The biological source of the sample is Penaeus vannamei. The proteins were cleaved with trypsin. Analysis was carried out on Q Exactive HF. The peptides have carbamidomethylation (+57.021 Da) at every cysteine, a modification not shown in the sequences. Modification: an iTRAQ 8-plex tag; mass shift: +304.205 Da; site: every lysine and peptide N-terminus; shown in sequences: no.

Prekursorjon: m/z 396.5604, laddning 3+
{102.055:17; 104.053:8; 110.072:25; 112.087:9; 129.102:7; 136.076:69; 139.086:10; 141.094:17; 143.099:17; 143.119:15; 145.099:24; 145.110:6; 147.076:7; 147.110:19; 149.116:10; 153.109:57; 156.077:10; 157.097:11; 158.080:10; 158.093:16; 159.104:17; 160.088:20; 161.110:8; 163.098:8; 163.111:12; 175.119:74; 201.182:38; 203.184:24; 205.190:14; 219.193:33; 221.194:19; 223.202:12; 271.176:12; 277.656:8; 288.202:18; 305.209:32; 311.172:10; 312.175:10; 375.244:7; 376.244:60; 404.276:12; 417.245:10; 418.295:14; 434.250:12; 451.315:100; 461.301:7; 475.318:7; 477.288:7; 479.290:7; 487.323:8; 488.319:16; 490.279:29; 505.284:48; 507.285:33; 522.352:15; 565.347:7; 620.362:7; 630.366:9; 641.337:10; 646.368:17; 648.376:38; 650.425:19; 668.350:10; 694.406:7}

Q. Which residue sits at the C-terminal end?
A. Arginine, symbol R.

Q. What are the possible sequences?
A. IESHELR
ID confidence: 0.99

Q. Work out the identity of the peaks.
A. 175.119 = y1, 507.285 = b6(2+), 110.072 = immonium H, 288.202 = y2, 102.055 = immonium E, 158.093 = y1-NH3, 418.295 = b1, 271.176 = y2-NH3, 417.245 = y3, 641.337 = y5, 112.087 = immonium R-NH3, 277.656 = y4(2+)

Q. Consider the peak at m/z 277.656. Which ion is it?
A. Ion y4(2+) is the peak at m/z 277.656: the last 4 residues (HELR), charge 2+.